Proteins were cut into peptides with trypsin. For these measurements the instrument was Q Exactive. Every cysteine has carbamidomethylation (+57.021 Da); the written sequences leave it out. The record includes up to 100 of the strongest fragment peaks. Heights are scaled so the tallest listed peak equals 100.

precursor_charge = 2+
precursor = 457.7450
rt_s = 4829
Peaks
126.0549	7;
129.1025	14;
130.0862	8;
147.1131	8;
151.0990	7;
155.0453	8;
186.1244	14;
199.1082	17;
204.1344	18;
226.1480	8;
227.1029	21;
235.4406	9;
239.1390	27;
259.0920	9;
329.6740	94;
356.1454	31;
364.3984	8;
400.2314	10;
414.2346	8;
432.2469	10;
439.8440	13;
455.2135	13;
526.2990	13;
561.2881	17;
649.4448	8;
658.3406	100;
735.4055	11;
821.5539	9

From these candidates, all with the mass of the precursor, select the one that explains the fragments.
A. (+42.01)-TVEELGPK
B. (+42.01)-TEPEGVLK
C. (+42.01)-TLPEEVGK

Answer C: (+42.01)-TLPEEVGK. b and y ion matches: 1 for A, 1 for B and 6 for C.

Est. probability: 0.99
Peak identities: {"129.1025": "y(1)-H2O", "130.0862": "y(1)-NH3", "147.1131": "y(1)", "186.1244": "y(2)-H2O", "199.1082": "int(PE-CO)", "204.1344": "y(2)", "227.1029": "int(PE)", "239.1390": "b(2)-H2O", "259.0920": "int(EE)", "329.6740": "y(6)^2", "356.1454": "int(PEE)", "414.2346": "y(4)-H2O", "432.2469": "y(4)", "455.2135": "int(PEEV)", "561.2881": "y(5)", "658.3406": "y(6)"}